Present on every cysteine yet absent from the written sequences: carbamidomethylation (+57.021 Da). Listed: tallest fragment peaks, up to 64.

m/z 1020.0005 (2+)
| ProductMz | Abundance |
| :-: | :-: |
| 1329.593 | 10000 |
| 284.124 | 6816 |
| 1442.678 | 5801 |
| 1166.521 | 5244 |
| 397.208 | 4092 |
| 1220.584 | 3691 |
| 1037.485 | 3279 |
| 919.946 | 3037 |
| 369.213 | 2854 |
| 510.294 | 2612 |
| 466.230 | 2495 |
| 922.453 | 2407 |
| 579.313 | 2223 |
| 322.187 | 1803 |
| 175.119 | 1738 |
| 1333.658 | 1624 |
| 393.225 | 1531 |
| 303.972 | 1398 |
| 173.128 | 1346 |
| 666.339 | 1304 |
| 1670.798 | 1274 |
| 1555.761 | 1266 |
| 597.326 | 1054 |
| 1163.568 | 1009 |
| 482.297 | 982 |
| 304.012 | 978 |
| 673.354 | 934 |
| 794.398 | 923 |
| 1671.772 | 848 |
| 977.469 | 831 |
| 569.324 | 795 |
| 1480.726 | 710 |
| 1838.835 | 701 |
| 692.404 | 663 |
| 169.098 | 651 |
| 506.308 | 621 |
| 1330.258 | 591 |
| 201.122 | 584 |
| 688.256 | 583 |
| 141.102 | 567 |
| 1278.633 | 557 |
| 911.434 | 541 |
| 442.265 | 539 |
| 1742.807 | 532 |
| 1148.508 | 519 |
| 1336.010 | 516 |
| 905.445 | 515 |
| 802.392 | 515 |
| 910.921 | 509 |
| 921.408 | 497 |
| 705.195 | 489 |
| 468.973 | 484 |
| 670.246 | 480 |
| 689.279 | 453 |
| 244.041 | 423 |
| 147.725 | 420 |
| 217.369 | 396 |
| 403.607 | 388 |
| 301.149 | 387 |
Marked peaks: y1 +R (175.119); y2 +F (322.187); y3 +A (393.225); y4 +L (506.308); y5 +C (666.339); y6 +Q (794.398); y7 +Q (922.453); y8 +D (1037.485); y9 +E (1166.521); y10 +Y (1329.593); y11 +L (1442.678); y12 +I (1555.761); y13 +D (1670.798); y15²⁺ +PA (919.946); b2 +SL (201.122); b4 +PA (369.213); b6 +DI (597.326); y9-H2O (1148.508); y15-NH3²⁺ (911.434); b5-H2O (466.230); b6-H2O (579.313); b7-H2O (692.404); a2 (173.128); int(PA-CO) (141.102); int(PA) (169.098); int(PAD) (284.124); int(LPAD) (397.208); int(PADIL) (510.294); int(PADILY) (673.354)
Suggested sequence: SLPADILYEDQQCLAFR
Posterior probability: 99%
Matched intensity: 75% | Organism: Bos taurus | Observed mass: 2037.986 Da | Order not fixed by the main ion series: S1-L2, P3-A4

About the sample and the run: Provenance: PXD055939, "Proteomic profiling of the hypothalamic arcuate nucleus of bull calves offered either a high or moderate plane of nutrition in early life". Source organism: Bos taurus. Proteolysis was carried out with trypsin. Measured on Q Exactive HF (HCD).